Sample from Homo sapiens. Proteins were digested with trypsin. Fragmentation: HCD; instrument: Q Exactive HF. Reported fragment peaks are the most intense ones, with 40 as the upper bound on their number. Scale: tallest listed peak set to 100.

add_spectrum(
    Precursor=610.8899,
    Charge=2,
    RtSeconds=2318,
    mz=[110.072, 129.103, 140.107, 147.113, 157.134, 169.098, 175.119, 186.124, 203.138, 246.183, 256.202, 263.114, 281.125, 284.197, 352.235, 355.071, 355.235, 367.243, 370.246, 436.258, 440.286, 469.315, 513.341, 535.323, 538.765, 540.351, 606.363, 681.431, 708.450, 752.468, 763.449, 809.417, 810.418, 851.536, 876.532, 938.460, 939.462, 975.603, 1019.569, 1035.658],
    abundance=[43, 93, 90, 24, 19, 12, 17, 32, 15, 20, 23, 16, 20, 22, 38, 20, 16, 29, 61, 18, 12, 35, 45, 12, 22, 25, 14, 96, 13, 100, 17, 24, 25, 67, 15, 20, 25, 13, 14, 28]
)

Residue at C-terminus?
Lysine, i.e. K.

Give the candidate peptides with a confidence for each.
GKK(+56.03)VAPAPAVVK
How sure: probable
Lower-ranked matches: -

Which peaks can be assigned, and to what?
y1-H2O 129.103
y1 147.113
b2-NH3 169.098
b2 186.124
y2 246.183
int K(+56.03)V-CO 256.202
int K(+56.03)V 284.197
b3-H2O 352.235
int K(+56.03)VA 355.235
b3 370.246
int PAPAV 436.258
b4 469.315
y5 513.341
int PAPAVV 535.323
b5 540.351
y7 681.431
y8 752.468
y9 851.536
b9 876.532
b10 975.603
y10 1035.658

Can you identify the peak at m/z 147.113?
The annotation at m/z 147.113 is y1, which stands for the last residue (K), charge 1+.